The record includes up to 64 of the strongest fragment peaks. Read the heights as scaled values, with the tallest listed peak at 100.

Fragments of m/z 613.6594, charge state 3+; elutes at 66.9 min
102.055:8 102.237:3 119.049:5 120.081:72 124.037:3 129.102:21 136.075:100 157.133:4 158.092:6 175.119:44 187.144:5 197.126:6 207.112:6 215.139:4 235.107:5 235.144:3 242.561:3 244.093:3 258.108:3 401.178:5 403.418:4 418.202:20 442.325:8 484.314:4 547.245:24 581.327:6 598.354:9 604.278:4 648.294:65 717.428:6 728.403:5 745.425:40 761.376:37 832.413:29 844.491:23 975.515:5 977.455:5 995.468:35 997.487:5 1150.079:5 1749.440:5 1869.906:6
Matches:
* KLLENFVYALTEQDR | confident
PTMs: none
Formula: C83H131N21O26
Monoisotopic mass: 1837.9574 Da
Precursor error: -0.6 ppm
Share of listed intensity explained: 87%
Bonds covered: 10 of 14
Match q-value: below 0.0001
Source protein: Selenium metabolism protein YedF (HMPREF9195_00115, A0AA87TG10)
Measured neutral mass: 1837.956 Da
Residues whose order the peaks leave open: K1-E4, Q13-D14
Peak labels: immonium Y = 136.075, immonium F = 120.081, y5 = 648.294, y1 = 175.119, b6 = 745.425, y6 = 761.376, y8 = 995.468, y7 = 832.413, y4 = 547.245, b7 = 844.491, y3 = 418.202, b5 = 598.354, immonium E = 102.055, internal YA-CO = 207.112, b5-NH3 = 581.327, internal LT-H2O = 197.126, y1-NH3 = 158.092, a6 = 717.428, b6-NH3 = 728.403, y8-H2O = 977.455, internal YA = 235.107, internal LT-CO = 187.144, y3-NH3 = 401.178, b4 = 484.314, internal LT = 215.139, internal EN = 244.093, internal EQ = 258.108

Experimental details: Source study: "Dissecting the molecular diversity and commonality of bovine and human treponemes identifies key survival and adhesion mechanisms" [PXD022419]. Sample details: material: cell pellet. The digesting enzyme was trypsin. MS/MS acquired on Q Exactive.